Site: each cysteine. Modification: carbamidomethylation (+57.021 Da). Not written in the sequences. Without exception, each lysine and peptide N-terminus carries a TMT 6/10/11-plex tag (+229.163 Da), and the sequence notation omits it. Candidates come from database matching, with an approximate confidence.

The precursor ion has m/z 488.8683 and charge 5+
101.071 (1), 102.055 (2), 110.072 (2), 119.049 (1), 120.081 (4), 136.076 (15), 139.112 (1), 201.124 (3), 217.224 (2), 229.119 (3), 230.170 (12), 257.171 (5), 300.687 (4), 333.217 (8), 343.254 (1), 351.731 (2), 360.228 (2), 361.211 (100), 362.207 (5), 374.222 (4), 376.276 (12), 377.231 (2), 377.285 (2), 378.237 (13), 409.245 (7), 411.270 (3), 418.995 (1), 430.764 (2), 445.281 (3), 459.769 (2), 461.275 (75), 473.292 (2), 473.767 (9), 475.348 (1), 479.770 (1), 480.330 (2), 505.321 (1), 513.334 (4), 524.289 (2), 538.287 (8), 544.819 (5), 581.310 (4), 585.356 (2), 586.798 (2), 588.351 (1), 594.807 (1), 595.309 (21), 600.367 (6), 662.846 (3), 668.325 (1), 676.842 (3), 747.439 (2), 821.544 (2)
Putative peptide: KDDEENYLDLFSHK, secure, 99%
Formula: C101[13C]12H173N22[15N]3O34
Monoisotopic mass: 2439.2890 Da
Error: +6.6 ppm
Backbone bonds with an ion: 11 of 13
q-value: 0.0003
Fragment annotation: imm E 102.06 | imm H 110.07 | imm F 120.08 | imm Y 136.08 | tag ion 230.17 | y2++ 257.17 | y3++ 300.69 | b2++ 351.73 | y4++ 374.22 | y1 376.28 | b3++ 409.25 | y5++ 430.76 | b4++ 473.77 | y2 513.33 | b5++ 538.29 | y7++ 544.82 | b6-NH3++ 586.80 | b6++ 595.31 | y3 600.37 | b7-NH3++ 668.33 | b7++ 676.84 | y4 747.44

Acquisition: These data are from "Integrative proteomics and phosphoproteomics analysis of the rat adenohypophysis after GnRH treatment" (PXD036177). The origin of the sample is Rattus norvegicus. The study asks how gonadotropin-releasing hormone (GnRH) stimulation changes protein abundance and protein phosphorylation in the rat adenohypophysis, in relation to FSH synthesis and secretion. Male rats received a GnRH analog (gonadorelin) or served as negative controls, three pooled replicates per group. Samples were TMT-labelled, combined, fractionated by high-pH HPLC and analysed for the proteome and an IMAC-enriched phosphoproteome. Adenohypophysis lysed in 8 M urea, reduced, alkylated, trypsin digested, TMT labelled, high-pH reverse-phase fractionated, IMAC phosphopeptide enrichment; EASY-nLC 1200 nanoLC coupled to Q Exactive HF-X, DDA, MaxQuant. Experimental condition: material: adenohypophysis; multiplexed conditions: negative control and GnRH (gonadorelin) treated. Proteins were proteolysed with trypsin. Fragmentation was done with HCD.